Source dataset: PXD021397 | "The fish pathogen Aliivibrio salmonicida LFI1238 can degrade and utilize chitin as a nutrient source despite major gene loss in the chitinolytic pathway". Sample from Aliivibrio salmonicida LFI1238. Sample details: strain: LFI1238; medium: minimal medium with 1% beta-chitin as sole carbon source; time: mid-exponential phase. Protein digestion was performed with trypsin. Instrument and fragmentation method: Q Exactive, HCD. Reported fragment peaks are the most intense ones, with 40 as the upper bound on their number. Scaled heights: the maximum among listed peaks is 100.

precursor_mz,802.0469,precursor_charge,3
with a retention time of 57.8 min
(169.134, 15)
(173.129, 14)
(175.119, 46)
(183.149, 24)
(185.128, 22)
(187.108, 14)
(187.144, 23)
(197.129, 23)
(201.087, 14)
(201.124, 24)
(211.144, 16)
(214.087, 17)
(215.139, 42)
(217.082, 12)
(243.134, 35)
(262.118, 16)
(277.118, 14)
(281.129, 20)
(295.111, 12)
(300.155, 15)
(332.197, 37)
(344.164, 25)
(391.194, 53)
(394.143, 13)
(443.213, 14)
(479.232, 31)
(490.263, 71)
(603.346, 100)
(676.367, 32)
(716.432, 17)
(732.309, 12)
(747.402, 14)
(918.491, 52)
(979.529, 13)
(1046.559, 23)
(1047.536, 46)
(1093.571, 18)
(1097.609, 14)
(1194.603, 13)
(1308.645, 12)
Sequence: IAFM[+15.9949]PWNGYNFEDSILVSER - very high, 99%
Modifications: oxidation on M4
Elemental formula: C110H158N26O33S
Calculated monoisotopic mass: 2403.1205 Da
Error: -0.7 ppm
Backbone bonds with an ion: 12 of 19
Protein: DNA-directed RNA polymerase subunit beta (rpoB, B6ENR3)
Position in protein: 802-821
Precursor neutral mass: 2403.119 Da
Residues the ladder does not order: I1-A2, P5-Y9, D13-S14, S18-E19
Fragment ions: 173.13 [internal SI-CO]; 175.12 [y1]; 185.13 [b2]; 187.11 [internal VS]; 201.12 [internal SI]; 217.08 [internal SE]; 262.12 [internal NF]; 277.12 [internal FE]; 295.11 [internal FM[+15.9949]]; 332.20 [b3]; 391.19 [y3]; 479.23 [b4]; 490.26 [y4]; 603.35 [y5]; 716.43 [y6]; 732.31 [internal PWNGYN]; 918.49 [y8]; 1047.54 [y9]; 1194.60 [y10]; 1308.65 [y11]